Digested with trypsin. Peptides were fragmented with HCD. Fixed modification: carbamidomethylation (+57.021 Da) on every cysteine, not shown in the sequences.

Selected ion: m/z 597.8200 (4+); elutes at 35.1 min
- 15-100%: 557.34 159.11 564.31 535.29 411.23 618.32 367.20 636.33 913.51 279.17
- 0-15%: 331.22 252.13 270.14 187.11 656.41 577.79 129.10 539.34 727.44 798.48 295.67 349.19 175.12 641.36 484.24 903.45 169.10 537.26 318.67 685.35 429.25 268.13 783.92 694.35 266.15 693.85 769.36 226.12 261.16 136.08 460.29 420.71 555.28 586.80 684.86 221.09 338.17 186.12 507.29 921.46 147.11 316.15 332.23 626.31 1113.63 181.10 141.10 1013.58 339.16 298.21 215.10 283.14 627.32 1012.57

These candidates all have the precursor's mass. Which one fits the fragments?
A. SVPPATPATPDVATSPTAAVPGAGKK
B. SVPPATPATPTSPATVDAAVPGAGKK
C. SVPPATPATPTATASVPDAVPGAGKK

SVPPATPATPTSPATVDAAVPGAGKK, choice B.

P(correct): 90%
Ions assigned:
y1 +K: 147.11
y3 +GK: 332.23
y5 +GA: 460.29
y6 +P: 557.34
y6 2+: 279.17
y7 +V: 656.41
y8 +A: 727.44
y9 +A: 798.48
y10 +D: 913.51
y11 +V: 1012.57
y12 +T: 1113.63
y14 2+ +PA: 641.36
y17 2+ +PTS: 783.92
b2 +SV: 187.11
y1-H2O: 129.10
b2-H2O: 169.10
b3-H2O: 266.15
b6-H2O: 535.29
a2: 159.11
internal-GK: 186.12
internal-VD: 215.10
internal-PGA: 226.12
internal-PAT-H2O: 252.13
internal-PAT: 270.14
internal-PGAG: 283.14
internal-TVD: 316.15
internal-PPAT: 367.20
internal-PGAGK: 411.23
internal-PATVD: 484.24
y11 13C: 1013.58